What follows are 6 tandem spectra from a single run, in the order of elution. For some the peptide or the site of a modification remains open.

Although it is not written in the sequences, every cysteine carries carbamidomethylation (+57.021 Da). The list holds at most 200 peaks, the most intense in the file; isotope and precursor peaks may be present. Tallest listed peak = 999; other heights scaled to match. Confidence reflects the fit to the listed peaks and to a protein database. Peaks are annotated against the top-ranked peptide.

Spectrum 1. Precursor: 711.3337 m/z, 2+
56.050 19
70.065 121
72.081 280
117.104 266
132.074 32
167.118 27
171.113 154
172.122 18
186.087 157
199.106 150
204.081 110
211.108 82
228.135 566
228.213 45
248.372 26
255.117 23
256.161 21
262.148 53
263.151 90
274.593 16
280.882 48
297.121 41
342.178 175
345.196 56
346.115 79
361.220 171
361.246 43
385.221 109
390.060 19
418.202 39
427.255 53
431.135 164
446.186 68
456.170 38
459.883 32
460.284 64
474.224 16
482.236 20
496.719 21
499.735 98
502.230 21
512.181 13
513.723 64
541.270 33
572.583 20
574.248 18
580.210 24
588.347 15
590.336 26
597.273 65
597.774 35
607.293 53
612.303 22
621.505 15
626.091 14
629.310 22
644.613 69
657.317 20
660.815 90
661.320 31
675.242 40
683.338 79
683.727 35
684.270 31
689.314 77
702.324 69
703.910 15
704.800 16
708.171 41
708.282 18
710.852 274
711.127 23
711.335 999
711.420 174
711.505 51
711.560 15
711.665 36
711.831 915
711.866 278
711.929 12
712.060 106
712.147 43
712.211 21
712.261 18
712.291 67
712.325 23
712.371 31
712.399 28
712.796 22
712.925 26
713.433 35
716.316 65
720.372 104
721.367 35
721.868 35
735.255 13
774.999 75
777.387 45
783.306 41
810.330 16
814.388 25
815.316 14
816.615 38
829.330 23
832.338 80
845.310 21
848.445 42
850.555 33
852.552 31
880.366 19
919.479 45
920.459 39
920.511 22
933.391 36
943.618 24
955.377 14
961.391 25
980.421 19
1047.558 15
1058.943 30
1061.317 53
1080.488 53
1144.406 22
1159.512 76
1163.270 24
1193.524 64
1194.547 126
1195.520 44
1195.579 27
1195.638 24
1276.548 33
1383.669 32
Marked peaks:
  72.081 immonium V
  211.108 b2-NH3
  228.135 b2
  262.148 y2
  342.178 b3
  346.115 NCA internal
  361.220 y3
  460.284 y4
  597.273 y10(2+)
  597.774 y10(2+) iso1
  684.270 b6-NH3
  702.324 prec-NH3(2+)
  720.372 y6
  815.316 b7-NH3
  832.338 b7
  848.445 y7
  919.479 y8
  933.391 a8
  961.391 b8
  1159.512 b10
  1193.524 y10
Suggested sequence: VQNCAQMEVVSR at M+1 (85%)
Matched intensity: 23%
Backbone bonds with an ion: 9 of 11
Source protein: Dpy-19 like 2 (DPY19L2, A0A3Q2GVU4)
Taxon: Equus caballus

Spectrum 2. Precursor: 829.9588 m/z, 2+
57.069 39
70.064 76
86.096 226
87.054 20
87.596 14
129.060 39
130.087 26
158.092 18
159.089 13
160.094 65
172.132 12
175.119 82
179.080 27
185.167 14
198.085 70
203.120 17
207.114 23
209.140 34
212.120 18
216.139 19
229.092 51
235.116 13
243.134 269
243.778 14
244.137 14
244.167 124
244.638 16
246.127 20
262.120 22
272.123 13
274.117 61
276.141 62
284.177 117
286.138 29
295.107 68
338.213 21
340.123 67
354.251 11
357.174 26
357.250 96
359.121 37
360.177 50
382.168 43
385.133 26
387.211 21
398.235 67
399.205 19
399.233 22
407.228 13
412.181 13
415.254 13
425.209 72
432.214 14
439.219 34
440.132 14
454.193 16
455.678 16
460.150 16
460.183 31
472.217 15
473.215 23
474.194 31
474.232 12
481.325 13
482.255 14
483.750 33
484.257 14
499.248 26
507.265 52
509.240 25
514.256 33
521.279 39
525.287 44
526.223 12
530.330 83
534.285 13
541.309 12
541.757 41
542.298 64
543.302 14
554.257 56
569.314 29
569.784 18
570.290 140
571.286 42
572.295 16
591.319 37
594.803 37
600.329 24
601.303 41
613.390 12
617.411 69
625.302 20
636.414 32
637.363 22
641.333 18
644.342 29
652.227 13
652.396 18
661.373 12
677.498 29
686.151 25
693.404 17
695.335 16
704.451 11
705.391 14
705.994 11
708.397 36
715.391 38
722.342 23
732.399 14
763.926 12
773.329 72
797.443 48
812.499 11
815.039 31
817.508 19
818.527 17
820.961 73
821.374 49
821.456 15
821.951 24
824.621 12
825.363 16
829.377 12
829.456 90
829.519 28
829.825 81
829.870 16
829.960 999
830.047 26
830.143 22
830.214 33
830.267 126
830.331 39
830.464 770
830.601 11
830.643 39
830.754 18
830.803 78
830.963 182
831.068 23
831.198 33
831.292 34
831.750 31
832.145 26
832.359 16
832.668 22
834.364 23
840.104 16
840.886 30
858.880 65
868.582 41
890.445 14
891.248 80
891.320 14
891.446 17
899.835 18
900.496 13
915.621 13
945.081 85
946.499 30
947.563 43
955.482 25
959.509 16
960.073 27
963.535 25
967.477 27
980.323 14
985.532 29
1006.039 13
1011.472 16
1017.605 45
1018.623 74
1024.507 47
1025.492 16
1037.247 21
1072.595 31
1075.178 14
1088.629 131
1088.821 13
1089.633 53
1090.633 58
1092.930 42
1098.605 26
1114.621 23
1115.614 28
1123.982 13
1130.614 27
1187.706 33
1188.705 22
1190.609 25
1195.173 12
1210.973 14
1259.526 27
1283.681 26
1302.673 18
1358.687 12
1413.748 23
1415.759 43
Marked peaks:
  70.064 immonium P
  86.096 immonium L/I
  130.087 y1-NH3
  243.134 b2
  244.137 b2 iso1
  244.167 y2
  272.123 AAE internal
  357.174 b3
  357.250 y3
  454.193 b4-NH3
  542.298 a5
  543.302 a5 iso1
  570.290 b5
  617.411 y5
  641.333 b6
  695.335 b7-NH3
  708.397 y13(2+)
  763.926 y14-H2O(2+)
  817.508 y7
  820.961 prec-NH3(2+)
  821.456 prec-NH3(2+) iso1
  821.951 prec-NH3(2+) iso2
  1017.605 y9
  1024.507 b10-NH3
  1088.629 y10
  1089.633 y10 iso1
  1090.633 y10 iso2
  1187.706 y11
  1188.705 y11 iso1
  1283.681 b12-H2O
Suggested sequence: LENNVAAELSFILPK at M+1 (75%); or LENN[+0.9840]VAAELSFILPK (10%)
A deamidated peptide is hard to tell from a heavier isotope of the unmodified one.
Source protein: ATP binding cassette subfamily A member 14 (ABCA14, F6UX18)
Taxon: Equus caballus

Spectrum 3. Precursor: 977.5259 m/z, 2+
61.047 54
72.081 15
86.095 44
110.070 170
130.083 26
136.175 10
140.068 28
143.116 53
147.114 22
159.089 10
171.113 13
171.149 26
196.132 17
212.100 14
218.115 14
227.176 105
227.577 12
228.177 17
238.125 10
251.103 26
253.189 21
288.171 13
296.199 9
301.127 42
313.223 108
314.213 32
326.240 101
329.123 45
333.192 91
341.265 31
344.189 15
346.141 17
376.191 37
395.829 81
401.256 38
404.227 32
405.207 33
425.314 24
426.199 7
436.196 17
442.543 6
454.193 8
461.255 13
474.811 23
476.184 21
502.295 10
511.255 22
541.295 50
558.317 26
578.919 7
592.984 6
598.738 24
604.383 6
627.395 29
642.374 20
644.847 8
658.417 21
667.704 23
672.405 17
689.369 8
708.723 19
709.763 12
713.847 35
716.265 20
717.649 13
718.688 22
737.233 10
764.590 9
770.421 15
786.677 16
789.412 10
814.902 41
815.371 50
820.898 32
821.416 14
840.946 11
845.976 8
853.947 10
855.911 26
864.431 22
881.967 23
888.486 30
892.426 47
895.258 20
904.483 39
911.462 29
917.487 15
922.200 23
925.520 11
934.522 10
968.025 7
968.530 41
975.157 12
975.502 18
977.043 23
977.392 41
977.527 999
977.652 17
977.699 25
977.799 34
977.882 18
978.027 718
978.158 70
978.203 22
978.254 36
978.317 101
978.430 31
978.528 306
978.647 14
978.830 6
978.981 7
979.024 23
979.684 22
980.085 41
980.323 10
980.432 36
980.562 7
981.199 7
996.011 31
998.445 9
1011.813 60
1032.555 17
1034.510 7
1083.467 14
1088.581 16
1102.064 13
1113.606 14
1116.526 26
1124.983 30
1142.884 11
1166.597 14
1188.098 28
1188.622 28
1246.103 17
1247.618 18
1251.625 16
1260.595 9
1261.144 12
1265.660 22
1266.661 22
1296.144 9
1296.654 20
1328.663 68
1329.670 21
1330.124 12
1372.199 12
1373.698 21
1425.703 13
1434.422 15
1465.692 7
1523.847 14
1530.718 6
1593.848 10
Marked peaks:
  72.081 immonium V
  86.095 immonium L/I
  147.114 y1
  159.089 immonium W
  227.176 b2
  228.177 b2 iso1
  326.240 b3
  333.192 y2
  404.227 y3
  425.314 b4
  814.902 y14(2+)
  864.431 y15(2+)
  968.530 prec-H2O(2+)
  975.502 b9
  977.527 prec(2+)
  1088.581 b10
  1328.663 y11
  1329.670 y11 iso1
  1425.703 y12-NH3
Suggested sequence: LIVVSNPVDILSYVAWK with a potassium ion in place of a proton (+37.956 Da); the site is not settled (90%)
Source protein: L-lactate dehydrogenase (LDHAL6B, A0A9L0SXS2)
Taxon: Equus caballus

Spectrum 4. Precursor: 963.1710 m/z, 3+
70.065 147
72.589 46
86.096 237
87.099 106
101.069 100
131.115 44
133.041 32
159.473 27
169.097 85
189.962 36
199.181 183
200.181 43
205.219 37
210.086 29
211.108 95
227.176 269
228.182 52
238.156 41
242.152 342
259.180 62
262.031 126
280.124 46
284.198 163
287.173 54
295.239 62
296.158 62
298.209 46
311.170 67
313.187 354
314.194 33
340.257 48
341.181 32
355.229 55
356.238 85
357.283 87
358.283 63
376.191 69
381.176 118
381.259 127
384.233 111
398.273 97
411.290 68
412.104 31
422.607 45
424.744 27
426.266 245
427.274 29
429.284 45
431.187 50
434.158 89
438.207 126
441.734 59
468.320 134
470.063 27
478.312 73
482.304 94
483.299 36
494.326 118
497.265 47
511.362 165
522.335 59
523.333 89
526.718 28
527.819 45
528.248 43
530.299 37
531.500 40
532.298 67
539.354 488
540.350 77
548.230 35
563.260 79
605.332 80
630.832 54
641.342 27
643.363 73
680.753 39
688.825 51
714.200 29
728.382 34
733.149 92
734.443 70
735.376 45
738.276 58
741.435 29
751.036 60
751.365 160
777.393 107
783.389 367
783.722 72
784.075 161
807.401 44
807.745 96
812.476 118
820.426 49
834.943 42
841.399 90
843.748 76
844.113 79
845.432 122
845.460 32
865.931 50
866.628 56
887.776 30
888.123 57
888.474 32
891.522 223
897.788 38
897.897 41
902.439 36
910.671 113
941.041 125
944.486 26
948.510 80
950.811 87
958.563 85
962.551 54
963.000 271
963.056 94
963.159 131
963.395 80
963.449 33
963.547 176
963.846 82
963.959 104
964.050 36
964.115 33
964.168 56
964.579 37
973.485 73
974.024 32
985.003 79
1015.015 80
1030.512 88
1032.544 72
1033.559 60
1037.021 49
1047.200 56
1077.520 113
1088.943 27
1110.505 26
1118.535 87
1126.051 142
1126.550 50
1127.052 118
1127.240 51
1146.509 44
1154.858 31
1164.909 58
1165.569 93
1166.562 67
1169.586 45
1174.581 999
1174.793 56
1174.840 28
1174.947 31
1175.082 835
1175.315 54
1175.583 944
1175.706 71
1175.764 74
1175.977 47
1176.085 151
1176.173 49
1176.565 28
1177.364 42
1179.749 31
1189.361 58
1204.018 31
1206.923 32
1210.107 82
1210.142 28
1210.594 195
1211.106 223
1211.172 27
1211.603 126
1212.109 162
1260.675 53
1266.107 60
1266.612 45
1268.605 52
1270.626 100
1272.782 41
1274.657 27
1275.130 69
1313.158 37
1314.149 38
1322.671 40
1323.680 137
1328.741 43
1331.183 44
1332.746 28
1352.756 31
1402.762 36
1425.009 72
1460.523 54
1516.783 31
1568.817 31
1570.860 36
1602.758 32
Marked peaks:
  70.065 immonium P
  86.096 immonium L/I
  101.069 immonium Q
  133.041 immonium C(cam)
  199.181 a2
  227.176 b2
  228.182 b2 iso1
  313.187 IQA internal
  314.194 IQA internal iso1
  340.257 b3
  381.176 PPGE internal
  468.320 b4
  511.362 a5
  522.335 b5-NH3
  523.333 b5-NH3 iso1
  528.248 PPGEF internal
  539.354 b5
  630.832 y10(2+)
  741.435 y6-H2O
  845.432 y14-H2O(2+)
  902.439 y15-NH3(2+)
  1032.544 y8
  1077.520 y18(2+)
  1126.051 y19(2+)
  1126.550 y19(2+) iso1
  1127.052 y19(2+) iso2
  1165.569 y20-H2O(2+)
  1174.581 y20(2+)
  1210.107 y21(2+)
  1260.675 y10
Suggested sequence: LLIQAPPGEFLNAFDDLCLLVRDEK at M+1 (70%)

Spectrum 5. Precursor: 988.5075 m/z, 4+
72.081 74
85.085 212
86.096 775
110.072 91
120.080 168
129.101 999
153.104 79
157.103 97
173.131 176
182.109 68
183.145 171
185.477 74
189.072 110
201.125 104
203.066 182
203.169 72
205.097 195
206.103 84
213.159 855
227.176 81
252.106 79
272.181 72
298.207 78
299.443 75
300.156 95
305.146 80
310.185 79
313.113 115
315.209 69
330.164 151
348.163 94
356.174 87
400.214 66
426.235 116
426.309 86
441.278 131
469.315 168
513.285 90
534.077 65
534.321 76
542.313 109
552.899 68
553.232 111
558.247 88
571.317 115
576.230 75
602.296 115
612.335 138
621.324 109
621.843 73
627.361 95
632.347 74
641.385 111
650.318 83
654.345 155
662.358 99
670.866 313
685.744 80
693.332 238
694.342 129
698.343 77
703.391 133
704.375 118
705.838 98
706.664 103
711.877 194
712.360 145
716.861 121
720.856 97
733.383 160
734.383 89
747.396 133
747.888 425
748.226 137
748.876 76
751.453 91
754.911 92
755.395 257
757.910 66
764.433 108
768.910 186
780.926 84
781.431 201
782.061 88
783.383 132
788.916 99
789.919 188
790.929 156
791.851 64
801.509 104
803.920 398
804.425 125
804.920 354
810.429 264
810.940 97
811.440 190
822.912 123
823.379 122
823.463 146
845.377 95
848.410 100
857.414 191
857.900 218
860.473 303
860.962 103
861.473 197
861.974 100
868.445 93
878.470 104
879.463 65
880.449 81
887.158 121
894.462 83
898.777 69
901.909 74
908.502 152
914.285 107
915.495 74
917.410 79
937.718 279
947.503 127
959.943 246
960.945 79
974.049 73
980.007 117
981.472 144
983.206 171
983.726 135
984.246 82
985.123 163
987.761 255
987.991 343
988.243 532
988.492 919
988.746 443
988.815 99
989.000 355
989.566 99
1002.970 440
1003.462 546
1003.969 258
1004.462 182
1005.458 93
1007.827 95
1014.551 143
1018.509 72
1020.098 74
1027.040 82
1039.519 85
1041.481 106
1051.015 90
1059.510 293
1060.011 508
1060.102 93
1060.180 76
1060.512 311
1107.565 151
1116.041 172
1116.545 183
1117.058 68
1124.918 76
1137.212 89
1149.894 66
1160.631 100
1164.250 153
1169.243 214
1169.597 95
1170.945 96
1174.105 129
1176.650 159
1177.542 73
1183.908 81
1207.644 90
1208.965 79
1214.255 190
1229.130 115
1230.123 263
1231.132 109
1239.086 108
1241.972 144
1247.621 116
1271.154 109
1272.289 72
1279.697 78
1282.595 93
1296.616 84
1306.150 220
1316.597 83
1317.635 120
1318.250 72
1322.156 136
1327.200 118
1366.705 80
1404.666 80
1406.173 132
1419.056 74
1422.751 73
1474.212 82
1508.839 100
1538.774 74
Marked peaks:
  72.081 immonium V
  86.096 immonium L/I
  110.072 immonium H
  120.080 immonium F
  205.097 y1
  213.159 b2
  300.156 DAL internal
  330.164 VET internal
  441.278 b4
  542.313 b5
  641.385 b6
  654.345 b12(2+)
  693.332 y5
  694.342 y5 iso1
  706.664 y18(3+)
  711.877 b13(2+)
  747.396 b14(2+)
  782.061 y20(3+)
  803.920 b15(2+)
  804.425 b15(2+) iso1
  860.473 b16(2+)
  878.470 y7
  1002.970 y17(2+)
  1059.510 y18(2+)
  1060.011 y18(2+) iso1
  1060.512 y18(2+) iso2
  1116.041 y19(2+)
  1116.545 y19(2+) iso1
  1229.130 y21(2+)
  1316.597 y11
  1322.156 y23(2+)
  1422.751 b13
Suggested sequence: VLVETVHPSMLTDALLLLSCLSQLAHDDGKPMFIW at M+1 (80%)

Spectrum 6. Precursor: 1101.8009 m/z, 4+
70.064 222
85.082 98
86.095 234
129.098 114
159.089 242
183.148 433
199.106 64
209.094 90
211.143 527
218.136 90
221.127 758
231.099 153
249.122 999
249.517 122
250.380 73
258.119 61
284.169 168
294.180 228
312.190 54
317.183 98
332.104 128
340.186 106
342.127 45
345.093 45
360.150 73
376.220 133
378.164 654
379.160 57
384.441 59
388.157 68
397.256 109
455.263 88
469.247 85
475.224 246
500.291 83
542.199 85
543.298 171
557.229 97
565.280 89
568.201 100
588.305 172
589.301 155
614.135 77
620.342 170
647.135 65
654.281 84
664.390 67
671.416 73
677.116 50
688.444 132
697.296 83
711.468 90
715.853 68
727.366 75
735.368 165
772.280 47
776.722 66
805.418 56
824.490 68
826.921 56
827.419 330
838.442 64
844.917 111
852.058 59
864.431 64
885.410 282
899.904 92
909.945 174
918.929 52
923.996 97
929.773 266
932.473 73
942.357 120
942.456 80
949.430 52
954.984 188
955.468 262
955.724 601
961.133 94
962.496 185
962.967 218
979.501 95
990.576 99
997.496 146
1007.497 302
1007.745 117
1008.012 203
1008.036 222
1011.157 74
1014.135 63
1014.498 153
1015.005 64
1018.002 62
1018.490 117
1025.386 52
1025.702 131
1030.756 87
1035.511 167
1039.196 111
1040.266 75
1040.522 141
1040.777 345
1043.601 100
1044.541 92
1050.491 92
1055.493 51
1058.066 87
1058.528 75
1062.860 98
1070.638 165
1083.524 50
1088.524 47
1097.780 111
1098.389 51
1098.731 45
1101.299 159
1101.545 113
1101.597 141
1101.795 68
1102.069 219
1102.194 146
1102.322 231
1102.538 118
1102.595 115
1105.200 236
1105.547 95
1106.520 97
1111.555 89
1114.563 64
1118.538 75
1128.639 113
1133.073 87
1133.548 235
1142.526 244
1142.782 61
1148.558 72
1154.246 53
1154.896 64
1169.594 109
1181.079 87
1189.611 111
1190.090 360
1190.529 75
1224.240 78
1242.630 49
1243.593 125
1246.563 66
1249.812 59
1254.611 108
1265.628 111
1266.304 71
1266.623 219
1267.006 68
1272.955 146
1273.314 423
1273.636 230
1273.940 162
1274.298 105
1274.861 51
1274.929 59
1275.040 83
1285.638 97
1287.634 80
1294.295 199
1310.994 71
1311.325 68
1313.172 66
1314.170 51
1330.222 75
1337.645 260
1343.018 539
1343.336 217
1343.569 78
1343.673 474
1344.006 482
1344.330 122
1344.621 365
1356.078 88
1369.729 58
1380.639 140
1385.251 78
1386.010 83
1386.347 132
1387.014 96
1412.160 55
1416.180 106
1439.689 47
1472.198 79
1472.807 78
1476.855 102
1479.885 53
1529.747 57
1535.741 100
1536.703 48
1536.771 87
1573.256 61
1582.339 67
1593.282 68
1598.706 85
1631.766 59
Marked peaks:
  70.064 immonium P
  86.095 immonium L/I
  159.089 immonium W
  221.127 a2
  249.122 b2
  284.169 y2
  340.186 EPL internal
  360.150 b3-H2O
  378.164 b3
  397.256 y3
  455.263 PLPF internal
  475.224 b4
  588.305 b5
  929.773 y23(3+)
  997.496 y8
  1018.002 y17(2+)
  1101.795 prec(4+)
  1254.611 y10
  1272.955 y32(3+)
  1343.018 y34(3+)
  1386.010 y35(3+)
  1386.347 y35(3+) iso1
  1529.747 y12
Suggested sequence: TFEPLPFLQFINLGCNLLTELSFGTFQAWHGMQFLHK + a sodium ion in place of a proton (+21.982 Da) (site open) (40%)

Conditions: The biological source of the sample is Equus caballus. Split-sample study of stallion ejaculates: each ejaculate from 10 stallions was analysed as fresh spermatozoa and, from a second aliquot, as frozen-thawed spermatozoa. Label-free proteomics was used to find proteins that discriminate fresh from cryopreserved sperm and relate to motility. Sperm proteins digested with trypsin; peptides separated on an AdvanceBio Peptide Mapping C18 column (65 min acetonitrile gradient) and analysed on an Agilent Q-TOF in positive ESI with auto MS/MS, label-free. The sample: material: spermatozoa; method: reversed-phase UHPLC, positive ESI, Q-TOF, auto MS/MS, label-free. Protein cleavage by trypsin. Fragmentation was carried out by CID.